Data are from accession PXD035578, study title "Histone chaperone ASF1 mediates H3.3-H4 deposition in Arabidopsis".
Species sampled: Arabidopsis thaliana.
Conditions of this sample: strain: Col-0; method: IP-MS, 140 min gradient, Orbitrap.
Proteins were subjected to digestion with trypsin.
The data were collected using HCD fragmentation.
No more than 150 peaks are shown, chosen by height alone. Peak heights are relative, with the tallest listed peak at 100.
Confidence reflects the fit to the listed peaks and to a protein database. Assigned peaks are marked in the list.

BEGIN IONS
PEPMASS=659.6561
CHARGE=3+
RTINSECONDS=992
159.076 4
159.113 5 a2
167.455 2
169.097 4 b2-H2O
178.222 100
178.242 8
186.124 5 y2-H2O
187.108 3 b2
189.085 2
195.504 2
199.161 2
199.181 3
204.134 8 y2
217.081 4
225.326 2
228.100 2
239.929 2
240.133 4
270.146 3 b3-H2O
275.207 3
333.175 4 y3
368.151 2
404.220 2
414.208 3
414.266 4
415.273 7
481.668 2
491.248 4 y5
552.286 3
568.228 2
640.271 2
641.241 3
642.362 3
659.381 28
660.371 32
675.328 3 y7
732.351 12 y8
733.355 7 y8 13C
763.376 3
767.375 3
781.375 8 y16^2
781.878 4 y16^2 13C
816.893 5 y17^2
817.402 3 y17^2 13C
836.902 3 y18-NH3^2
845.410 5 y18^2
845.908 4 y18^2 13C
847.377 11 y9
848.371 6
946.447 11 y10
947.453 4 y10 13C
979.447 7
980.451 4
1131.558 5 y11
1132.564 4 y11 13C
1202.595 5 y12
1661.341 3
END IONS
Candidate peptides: {"VSTGASSNAAK(cam)VDGPSSAEGK": "90%"}
Modifications: carbamidomethylation on K11; Elemental formula: C79H133N25O34; Calculated mass: 1975.9447 Da; Cleavages seen: 13 of 20; Neutral mass: 1975.946 Da; Order not shown by the fragments: V1-S2, S6-A9, P15-S16, S17-A18, G20-K21